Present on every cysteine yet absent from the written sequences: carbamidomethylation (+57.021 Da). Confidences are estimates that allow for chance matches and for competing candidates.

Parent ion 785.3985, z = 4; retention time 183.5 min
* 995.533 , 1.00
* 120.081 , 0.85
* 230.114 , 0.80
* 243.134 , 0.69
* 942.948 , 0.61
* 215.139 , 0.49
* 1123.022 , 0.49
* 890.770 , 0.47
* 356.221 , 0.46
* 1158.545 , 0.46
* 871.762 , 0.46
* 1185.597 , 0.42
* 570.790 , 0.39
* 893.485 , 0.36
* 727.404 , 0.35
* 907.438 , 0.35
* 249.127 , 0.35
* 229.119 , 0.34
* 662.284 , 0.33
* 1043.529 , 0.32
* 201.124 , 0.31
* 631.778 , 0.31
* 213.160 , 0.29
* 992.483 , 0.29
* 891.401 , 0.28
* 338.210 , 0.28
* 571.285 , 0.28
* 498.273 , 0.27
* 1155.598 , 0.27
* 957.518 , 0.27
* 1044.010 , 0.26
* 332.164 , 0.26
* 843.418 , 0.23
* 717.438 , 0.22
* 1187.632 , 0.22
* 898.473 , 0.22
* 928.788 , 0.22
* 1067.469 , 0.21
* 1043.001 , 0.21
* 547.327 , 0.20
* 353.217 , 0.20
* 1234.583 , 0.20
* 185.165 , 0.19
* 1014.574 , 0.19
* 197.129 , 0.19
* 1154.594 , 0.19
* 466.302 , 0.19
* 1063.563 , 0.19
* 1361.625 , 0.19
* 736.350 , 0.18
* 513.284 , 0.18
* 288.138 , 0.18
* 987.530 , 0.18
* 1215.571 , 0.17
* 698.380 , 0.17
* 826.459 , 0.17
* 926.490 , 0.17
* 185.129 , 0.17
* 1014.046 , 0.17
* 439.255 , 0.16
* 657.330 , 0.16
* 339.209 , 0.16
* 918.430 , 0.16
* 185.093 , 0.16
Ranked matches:
1) ELLLGPSIACTVAELTSQN(+0.98)NRDHCALVR: 0.65
2) ELLLGPSIACTVAELTSQ(+0.98)NNRDHCALVR: 0.15
3) ELLLGPSIACTVAELTSQNN(+0.98)RDHCALVR: 0.10
The site of the modification is ambiguous.
From protein: Conserved oligomeric Golgi complex subunit 3 (COG3, Q96JB2); Organism: Homo sapiens; Precursor neutral mass: 3137.565 Da
Marked peaks for the first candidate: 215.139: a2, 243.134: b2, 338.210: b3-H2O, 356.221: b3, 570.790: y9^2, 871.762: y23^3, 890.770: y24^3, 907.438: y15^2, 942.948: y16^2, 992.483: y17^2, 1043.001: y18^2, 1123.022: y19^2, 1155.598: b11, 1158.545: y20^2

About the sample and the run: In terms of species, the sample is from Homo sapiens. Sample details: material: prostate tissue, FFPE radical prostatectomy; extract: whole cell protein extract, FASP digest; method: super-SILAC spike-in, SAX fractionation, Q Exactive. Proteolysis was carried out with trypsin. Fragmentation used: HCD.